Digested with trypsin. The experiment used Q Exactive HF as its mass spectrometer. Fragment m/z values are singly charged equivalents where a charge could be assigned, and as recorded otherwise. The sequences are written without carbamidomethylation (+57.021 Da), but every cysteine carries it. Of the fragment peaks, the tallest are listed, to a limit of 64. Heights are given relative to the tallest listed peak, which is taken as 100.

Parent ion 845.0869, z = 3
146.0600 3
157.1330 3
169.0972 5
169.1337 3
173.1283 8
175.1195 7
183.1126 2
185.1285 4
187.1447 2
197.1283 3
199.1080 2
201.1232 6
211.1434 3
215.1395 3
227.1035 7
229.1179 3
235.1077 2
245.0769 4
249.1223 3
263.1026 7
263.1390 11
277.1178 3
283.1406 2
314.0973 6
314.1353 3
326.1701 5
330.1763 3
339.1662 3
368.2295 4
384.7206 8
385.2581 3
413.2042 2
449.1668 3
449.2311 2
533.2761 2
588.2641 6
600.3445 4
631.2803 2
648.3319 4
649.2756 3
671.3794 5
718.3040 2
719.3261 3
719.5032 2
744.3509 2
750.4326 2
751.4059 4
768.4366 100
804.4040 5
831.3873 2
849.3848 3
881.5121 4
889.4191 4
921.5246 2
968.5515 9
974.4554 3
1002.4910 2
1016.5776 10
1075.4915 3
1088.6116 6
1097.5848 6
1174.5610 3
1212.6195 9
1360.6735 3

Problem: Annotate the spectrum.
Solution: y7 = 768.4366; y9 = 968.5515; y11 = 1212.6195; a2 = 173.1283; y7^2 = 384.7206; internal PE = 227.1035; y1 = 175.1195; internal FD = 263.1026; b2 = 201.1232; y10 = 1097.5848; internal PEVFD = 588.2641; internal PEV = 326.1701; internal PA = 169.0972; y6 = 671.3794; y5 = 600.3445; y8 = 881.5121; y3-NH3 = 368.2295; internal ED = 245.0769; y7-NH3 = 751.4059; y3 = 385.2581; b10 = 1075.4915; b8 = 849.3848; b6 = 649.2756; internal SPE = 314.1353; internal TF = 249.1223; b3-H2O = 330.1763; b11 = 1174.5610; internal DL = 229.1179; internal FGED = 449.1668; internal LP = 211.1434; b2-H2O = 183.1126; y7-H2O = 750.4326; internal TP = 199.1080; b6-H2O = 631.2803; b7-H2O = 744.3509; internal FD-CO = 235.1077; internal DLSP = 413.2042; internal PAN = 283.1406; b8-H2O = 831.3873

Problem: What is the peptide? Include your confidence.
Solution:
- VTFGEDLSPEVFDESLPANTPLR: 0.99

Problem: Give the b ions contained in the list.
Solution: b2, b6, b8, b10 and b11.